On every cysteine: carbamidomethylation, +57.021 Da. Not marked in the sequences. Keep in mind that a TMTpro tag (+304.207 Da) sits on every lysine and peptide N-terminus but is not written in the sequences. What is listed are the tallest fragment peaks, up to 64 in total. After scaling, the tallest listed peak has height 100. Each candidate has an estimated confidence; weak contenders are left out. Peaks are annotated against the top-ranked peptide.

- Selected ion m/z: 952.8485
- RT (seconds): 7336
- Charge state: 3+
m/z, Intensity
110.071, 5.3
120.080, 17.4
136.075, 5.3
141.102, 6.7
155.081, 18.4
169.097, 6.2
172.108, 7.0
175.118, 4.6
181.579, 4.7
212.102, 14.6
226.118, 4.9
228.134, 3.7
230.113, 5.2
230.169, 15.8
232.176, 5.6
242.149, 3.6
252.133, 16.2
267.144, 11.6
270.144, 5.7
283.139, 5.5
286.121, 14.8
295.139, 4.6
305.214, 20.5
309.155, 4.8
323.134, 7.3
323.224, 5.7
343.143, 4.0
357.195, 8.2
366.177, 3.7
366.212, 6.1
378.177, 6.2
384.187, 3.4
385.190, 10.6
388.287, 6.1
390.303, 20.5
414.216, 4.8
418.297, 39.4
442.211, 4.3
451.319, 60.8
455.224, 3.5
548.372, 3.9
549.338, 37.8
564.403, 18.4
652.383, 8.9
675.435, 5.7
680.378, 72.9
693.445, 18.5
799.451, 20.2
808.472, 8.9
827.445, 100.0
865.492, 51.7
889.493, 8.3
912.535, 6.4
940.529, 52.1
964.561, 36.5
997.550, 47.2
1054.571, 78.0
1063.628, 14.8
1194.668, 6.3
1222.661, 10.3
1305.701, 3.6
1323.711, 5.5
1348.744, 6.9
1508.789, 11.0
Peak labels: 451.319 -> y1 | 564.403 -> y2 | 693.445 -> y3 | 808.472 -> y4 | 865.492 -> y5 | 964.561 -> y6 | 1063.628 -> y7 | 1194.668 -> y8 | 1348.744 -> y10 | 418.297 -> b1 | 549.338 -> b2 | 680.378 -> b3 | 827.445 -> b4 | 940.529 -> b5 | 997.550 -> b6 | 1054.571 -> b7 | 1222.661 -> b9 | 1323.711 -> b10 | 1508.789 -> b12 | 675.435 -> y3-H2O | 1305.701 -> b10-H2O | 390.303 -> a1 | 652.383 -> a3 | 799.451 -> a4 | 912.535 -> a5 | 141.102 -> int. PA-CO | 155.081 -> int. GP | 169.097 -> int. PA | 212.102 -> int. GGP | 226.118 -> int. GPA | 228.134 -> int. IGG | 230.113 -> int. TQ | 252.133 -> int. PAT-H2O | 270.144 -> int. PAT | 283.139 -> int. QGP | 286.121 -> int. PGM | 343.143 -> int. GPGM | 384.187 -> int. TQGP | 385.190 -> int. PGMV | 455.224 -> int. PATQG | 120.080 -> imm(F) | 305.214 -> cleaved tag
What it could be: {"IMMFIGGPATQGPGMVVGDELK": "near certain"}
Modifications: only the fixed ones
Monoisotopic mass: 2855.5245 Da
Intensity explained: 87%
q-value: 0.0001
Protein match: Protein transport protein Sec23A (Sec23a, Q01405)
Organism: Mus musculus
Precursor neutral mass: 2855.524 Da
Residues the ladder does not order: P8-A9, Q11-G12, P13-G14

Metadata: This one is from Mus musculus. Sample details: material: chondrocytes; extract: total protein (unenriched); fraction: 10. The enzyme used for digestion was trypsin. Instrument: Orbitrap Fusion Lumos.